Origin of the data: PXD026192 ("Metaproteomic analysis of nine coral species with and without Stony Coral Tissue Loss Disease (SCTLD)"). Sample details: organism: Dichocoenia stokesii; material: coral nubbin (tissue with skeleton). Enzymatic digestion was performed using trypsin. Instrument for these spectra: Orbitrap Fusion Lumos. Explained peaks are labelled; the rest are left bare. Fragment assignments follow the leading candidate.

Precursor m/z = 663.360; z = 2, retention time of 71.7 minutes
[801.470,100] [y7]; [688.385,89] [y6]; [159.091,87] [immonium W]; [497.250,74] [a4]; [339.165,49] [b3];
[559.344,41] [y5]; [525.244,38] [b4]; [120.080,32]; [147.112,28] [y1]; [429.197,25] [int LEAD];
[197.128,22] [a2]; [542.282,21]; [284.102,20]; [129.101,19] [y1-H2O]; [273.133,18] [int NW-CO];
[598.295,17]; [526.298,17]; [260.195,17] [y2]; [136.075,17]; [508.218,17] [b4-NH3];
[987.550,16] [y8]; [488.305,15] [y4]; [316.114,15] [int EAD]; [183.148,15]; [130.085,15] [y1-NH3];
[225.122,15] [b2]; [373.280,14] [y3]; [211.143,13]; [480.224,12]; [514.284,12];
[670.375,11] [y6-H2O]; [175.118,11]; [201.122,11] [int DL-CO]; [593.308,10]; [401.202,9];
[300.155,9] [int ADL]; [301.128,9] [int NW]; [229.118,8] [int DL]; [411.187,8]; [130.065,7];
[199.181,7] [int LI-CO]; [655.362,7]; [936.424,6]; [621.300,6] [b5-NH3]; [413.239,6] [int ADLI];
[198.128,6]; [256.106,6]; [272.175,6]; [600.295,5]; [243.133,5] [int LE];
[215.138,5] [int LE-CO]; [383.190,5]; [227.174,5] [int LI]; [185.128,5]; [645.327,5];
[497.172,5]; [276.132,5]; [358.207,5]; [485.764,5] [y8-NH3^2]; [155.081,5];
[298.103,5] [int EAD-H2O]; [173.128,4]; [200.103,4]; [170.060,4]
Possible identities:
* [Gln->pyro-Glu]-QLNWLEADLIK (99%)
Molecular formula: C62H96N14O18 | Theoretical neutral mass: 1324.7027 Da | Bond coverage: 9 of 10 | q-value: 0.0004 | Observed mass: 1324.705 Da | Order taken from the database: Q1-L2